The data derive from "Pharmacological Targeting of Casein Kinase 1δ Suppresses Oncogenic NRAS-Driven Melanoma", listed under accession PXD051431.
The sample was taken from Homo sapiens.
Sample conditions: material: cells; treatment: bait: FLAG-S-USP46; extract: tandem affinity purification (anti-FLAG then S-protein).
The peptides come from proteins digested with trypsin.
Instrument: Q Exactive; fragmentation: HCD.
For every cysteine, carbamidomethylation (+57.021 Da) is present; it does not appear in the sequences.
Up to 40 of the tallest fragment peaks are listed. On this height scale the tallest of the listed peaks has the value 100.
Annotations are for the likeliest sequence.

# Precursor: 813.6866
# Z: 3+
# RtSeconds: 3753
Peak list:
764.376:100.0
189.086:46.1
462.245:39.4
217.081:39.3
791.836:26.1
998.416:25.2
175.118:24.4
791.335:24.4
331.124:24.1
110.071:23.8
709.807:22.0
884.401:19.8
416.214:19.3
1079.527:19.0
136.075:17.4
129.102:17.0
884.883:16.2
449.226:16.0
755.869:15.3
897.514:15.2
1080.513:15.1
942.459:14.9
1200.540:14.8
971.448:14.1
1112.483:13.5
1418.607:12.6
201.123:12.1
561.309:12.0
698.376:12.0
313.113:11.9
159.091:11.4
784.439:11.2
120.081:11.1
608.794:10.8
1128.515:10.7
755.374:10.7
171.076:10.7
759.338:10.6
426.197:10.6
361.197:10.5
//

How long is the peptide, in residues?
The peptide has 22 residues.

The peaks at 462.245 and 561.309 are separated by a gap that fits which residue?
The difference is 99.064, which corresponds to valine (V), residue mass 99.068.

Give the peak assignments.
110.07 [Imm-H] | 136.08 [Imm-Y] | 159.09 [Imm-W] | 175.12 [y1+] | 189.09 [a2+] | 201.12 [internal-VT] | 217.08 [b2+] | 313.11 [b4-H2O+] | 331.12 [b4+] | 361.20 [y2+] | 426.20 [b5-H2O+] | 462.25 [y3+] | 561.31 [y4+] | 698.38 [y5+] | 709.81 [y12++] | 759.34 [y13-CH4SO++] | 791.34 [y13++] | 791.84 [y13++ isotope] | 998.42 [y17++] | 1200.54 [y10+] | 1418.61 [y12+]

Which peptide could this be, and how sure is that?
SEGGLGGNWYAM[Oxidation]DNSGEHVTWR (confidence 99%)

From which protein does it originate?
Cation-independent mannose-6-phosphate receptor (IGF2R, P11717), residues 786 to 807.

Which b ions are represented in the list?
b2 and b4.

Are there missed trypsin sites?
There are none.

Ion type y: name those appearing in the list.
y1, y2, y3, y4, y5, y10, y12, y13 and y17.